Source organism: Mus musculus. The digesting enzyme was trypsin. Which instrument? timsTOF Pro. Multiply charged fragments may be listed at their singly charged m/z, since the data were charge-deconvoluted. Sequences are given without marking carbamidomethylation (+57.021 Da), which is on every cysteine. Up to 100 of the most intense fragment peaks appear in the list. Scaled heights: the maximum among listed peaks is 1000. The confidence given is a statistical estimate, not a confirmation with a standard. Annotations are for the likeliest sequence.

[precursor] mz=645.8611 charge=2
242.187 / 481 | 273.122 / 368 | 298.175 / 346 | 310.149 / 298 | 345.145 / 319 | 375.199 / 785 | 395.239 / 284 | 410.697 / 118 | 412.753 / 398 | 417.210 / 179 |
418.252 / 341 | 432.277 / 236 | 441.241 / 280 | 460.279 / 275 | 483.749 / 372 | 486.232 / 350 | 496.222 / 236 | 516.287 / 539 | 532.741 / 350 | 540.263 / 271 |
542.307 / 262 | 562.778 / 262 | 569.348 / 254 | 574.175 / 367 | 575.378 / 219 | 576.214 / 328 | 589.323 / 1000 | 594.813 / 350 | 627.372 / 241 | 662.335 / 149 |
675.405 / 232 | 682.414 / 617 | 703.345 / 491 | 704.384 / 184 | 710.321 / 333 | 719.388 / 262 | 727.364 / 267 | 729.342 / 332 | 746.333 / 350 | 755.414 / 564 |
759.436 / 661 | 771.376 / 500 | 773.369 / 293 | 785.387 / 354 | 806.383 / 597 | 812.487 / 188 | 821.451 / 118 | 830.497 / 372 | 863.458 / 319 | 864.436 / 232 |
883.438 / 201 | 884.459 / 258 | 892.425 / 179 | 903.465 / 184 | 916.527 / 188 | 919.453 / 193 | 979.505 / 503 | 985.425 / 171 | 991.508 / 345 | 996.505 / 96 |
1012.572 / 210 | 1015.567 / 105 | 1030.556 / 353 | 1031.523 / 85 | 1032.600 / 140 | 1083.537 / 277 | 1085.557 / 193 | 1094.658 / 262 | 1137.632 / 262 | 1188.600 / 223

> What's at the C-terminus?
Lysine, K.

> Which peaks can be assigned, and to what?
  432.277 y4
  569.348 y5 +H
  682.414 y6 +L
  916.527 y8 +SF
  1030.556 y9 +N
  589.323 y10++ +F
  375.199 b3 +IFN
  1031.523 b9
  1012.572 y9-H2O
  704.384 b6-H2O

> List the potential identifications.
#1 IFNSFLHTALK (0.99)

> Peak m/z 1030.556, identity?
The peak at m/z 1030.556 belongs to y9, i.e. the last 9 residues (NSFLHTALK), charge 1+.

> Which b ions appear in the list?
b3 and b9.